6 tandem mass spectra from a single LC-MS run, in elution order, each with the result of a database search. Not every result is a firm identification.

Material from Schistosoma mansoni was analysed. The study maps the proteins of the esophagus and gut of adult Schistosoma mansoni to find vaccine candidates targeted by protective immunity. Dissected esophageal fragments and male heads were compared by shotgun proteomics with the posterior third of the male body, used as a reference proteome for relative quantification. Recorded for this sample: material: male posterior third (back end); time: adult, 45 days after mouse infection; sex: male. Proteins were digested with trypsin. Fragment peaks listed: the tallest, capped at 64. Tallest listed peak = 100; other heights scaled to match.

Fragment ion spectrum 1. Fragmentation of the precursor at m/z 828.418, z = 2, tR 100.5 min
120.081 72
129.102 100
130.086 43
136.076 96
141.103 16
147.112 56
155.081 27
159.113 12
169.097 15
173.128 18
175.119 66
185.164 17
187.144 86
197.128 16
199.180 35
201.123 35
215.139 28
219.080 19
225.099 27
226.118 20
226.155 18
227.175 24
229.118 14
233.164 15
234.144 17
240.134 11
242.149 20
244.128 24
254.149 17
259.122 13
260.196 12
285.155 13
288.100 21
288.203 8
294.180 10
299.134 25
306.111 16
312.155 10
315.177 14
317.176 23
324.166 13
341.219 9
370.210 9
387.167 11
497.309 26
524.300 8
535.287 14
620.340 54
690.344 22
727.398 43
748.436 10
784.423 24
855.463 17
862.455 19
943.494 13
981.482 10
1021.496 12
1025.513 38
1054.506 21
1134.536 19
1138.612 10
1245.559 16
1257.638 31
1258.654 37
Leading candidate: VIQM(+15.99)ISELSESQFK selected as M+1 0.30
Labelled peaks: 120.081 imm(F); 129.102 y1-H2O; 130.086 y1-NH3; 147.112 y1; 185.164 a2; 294.180 y2; 341.219 b3; 1054.506 y9

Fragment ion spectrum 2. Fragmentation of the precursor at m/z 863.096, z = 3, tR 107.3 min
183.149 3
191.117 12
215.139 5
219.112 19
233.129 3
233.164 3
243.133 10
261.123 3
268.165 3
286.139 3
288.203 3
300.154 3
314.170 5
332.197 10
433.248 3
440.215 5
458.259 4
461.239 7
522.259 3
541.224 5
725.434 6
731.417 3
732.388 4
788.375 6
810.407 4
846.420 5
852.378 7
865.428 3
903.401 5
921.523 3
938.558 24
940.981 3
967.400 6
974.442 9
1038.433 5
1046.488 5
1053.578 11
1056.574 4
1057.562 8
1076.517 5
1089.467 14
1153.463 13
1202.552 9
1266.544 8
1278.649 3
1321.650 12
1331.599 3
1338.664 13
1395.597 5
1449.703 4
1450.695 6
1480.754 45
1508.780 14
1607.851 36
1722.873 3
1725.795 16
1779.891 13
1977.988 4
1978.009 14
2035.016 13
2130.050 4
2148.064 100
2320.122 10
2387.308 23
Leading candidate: GPIGDP(+15.99)GPTGDVGLP(+15.99)GDDGRP(+15.99)GLLGPR 0.65
Labelled peaks: 268.165 b3; 286.139 internal-IGD; 440.215 b5; 541.224 internal-P(+15.99)GPTGD; 725.434 y7; 921.523 y9-NH3; 938.558 y9; 940.981 y19++; 1053.578 y10; 1321.650 y13-NH3; 1338.664 y13; 1508.780 y15; 1607.851 y16; 1722.873 y17; 1779.891 y18; 1978.009 y20; 2035.016 y21; 2130.050 y22-H2O; 2148.064 y22; 2320.122 y24

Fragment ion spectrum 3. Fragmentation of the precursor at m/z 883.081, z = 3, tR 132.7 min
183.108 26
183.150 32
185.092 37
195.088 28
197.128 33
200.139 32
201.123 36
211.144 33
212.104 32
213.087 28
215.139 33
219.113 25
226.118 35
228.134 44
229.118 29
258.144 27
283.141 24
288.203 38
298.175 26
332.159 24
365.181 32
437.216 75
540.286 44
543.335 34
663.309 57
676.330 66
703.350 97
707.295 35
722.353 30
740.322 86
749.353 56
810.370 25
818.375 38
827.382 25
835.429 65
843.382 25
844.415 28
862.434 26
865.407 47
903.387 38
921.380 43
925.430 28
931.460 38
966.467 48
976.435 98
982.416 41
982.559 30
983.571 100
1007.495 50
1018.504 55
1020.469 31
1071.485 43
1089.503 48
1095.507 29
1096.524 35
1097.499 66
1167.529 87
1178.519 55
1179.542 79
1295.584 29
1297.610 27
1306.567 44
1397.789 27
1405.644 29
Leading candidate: HGLEPEFN(+0.98)GIM(+15.99)VQC(+57.02)SLDYHLDR 0.85
Labelled peaks: 195.088 b2; 219.113 b4++; 332.159 b6++; 437.216 b4; 540.286 y4; 663.309 b6; 703.350 y5; 810.370 b7; 818.375 y6; 931.460 y7; 982.416 b9; 1018.504 y8; 1095.507 b10; 1097.499 y18-NH3++; 1178.519 y9; 1179.542 b20++; 1306.567 y10; 1405.644 y11

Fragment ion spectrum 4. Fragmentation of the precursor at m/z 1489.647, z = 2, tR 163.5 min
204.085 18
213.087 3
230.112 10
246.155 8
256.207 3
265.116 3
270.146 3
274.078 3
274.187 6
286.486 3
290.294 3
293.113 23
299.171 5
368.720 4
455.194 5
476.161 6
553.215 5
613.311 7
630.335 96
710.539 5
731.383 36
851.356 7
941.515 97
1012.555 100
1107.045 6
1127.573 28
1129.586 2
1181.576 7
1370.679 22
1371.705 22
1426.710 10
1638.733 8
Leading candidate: YETQSEYGGTDN(+0.98)NFGWDAPITPTWAR selected as M+1 0.45; else YETQSEYGGTDNN(+0.98)FGWDAPITPTWAR selected as M+1 0.25; else YETQSEYGGTDNNFGWDAPITPTWAR selected as M+2 0.10; else YETQ(+0.98)SEYGGTDNNFGWDAPITPTWAR selected as M+1 0.10
The 1 Da shift has two readings: isotope or deamidation.
Labelled peaks (best match): 230.112 internal-TQ; 246.155 y2; 265.116 a2; 293.113 b2; 613.311 y5-NH3; 630.335 y5; 731.383 y6; 941.515 y8; 1012.555 y9; 1127.573 y10; 1370.679 y12

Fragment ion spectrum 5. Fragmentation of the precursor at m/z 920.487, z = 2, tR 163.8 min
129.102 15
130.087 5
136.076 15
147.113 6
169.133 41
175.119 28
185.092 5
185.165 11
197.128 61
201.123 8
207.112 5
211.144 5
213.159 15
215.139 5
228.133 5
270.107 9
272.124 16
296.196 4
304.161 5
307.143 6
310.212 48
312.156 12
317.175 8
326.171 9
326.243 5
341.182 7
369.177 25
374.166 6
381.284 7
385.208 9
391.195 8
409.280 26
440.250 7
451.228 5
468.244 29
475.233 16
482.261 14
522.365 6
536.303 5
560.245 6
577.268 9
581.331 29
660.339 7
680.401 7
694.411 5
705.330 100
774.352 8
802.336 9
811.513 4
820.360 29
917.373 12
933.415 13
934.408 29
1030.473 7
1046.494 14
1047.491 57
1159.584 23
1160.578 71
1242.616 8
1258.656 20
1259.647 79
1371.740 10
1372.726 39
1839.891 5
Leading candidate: VGDPVIVLLNN(+0.98)GAWSER 0.99
Labelled peaks: 129.102 a2; 169.133 internal-PV-CO; 175.119 y1; 185.165 internal-VI-CO; 197.128 internal-PV; 213.159 internal-VI; 228.133 internal-LN; 270.107 internal-GDP; 272.124 b3; 304.161 y2; 310.212 internal-PVI; 312.156 internal-DPV; 326.243 internal-IVL; 341.182 a4; 369.177 b4; 374.166 y3-NH3; 391.195 y3; 409.280 internal-PVIV; 440.250 a5; 468.244 b5; 522.365 internal-PVIVL; 560.245 y4-NH3; 577.268 y4; 581.331 b6; 680.401 b7; 705.330 y6; 802.336 y7-H2O; 820.360 y7; 917.373 y8-NH3; 934.408 y8; 1030.473 y9-NH3; 1047.491 y9; 1160.578 y10; 1242.616 y11-NH3; 1259.647 y11; 1372.726 y12

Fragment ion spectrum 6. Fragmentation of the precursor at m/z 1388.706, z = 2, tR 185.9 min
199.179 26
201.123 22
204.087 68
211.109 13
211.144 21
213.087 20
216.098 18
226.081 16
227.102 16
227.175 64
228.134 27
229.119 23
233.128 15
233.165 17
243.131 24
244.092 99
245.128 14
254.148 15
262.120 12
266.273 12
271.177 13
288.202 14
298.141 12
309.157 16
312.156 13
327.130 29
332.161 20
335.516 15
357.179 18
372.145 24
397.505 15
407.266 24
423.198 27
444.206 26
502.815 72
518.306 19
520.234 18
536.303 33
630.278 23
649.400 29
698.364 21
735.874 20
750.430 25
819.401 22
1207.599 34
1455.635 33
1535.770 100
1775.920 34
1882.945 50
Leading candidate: ILVENEQSAQQSLQDVDQTLEFLK selected as M+1 0.85
Labelled peaks: 199.179 a2; 227.175 b2; 372.145 internal-NEQ; 407.266 y3; 444.206 internal-SLQD; 518.306 y4-H2O; 536.303 y4; 649.400 y5; 698.364 b6; 750.430 y6; 1207.599 y10; 1535.770 y13